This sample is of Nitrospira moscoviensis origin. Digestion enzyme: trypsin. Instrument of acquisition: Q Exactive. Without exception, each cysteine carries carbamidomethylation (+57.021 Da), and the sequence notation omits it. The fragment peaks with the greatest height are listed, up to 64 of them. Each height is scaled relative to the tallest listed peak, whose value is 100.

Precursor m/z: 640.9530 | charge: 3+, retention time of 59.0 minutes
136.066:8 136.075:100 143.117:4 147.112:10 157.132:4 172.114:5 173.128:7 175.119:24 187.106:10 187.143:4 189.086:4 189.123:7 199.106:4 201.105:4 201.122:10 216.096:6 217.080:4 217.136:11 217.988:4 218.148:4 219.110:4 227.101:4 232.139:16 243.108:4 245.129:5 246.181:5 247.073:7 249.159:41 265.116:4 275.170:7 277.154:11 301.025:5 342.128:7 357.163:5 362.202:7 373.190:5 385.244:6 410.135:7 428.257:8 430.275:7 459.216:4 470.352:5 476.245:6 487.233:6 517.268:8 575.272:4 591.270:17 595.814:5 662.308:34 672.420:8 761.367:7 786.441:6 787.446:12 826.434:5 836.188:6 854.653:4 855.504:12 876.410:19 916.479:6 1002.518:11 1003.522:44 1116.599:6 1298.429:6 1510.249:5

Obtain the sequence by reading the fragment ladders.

Precursor record: m/z 640.9530 | charge 3+ | neutral mass 1919.837 Da.

The y series is read from the C-terminus and starts from water plus a proton (19.018):
y1 147.112: +128.094 = K
y2 218.148: +71.036 = A
y3 275.170: +57.022 = G
y4 362.202: +87.032 = S
y5 476.245: +114.043 = N
y6 591.270: +115.025 = D
y7 662.308: +71.038 = A
y8 761.367: +99.059 = V
y9 876.410: +115.043 = D
From the end of the y ladder to the whole peptide (MH+): 1044.43 = unidentified residues

b series, N-terminal end first, starting from the mass of a proton (1.007):
b2 245.129: +244.122 = a mass that would fit F + P, or L/I + M
b3 373.190: +128.061 = Q
b4 487.233: +114.043 = N

Between the cleavages of b 487.233 and y 876.410, by the precursor mass: 558.21 = unidentified residues

So far the sequence reads (244.122 Da)QN(558.21 Da)DVADNSGAK, with masses in place of the unread parts.

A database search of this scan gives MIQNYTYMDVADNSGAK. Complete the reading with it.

Gap 244.122 -> MI (244.125)
Gap 558.21 -> YTYM (558.215)
Peptide mass: 1919.839 Da (calculated).

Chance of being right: 0.99
Marked peaks: 147.112: y1; 218.148: y2; 275.170: y3; 362.202: y4; 476.245: y5; 591.270: y6; 662.308: y7; 761.367: y8; 876.410: y9; 245.129: b2; 373.190: b3; 487.233: b4; 201.122: y2-NH3; 459.216: y5-NH3; 217.136: a2; 216.096: int SGA; 410.135: int YMD; 136.075: imm(Y)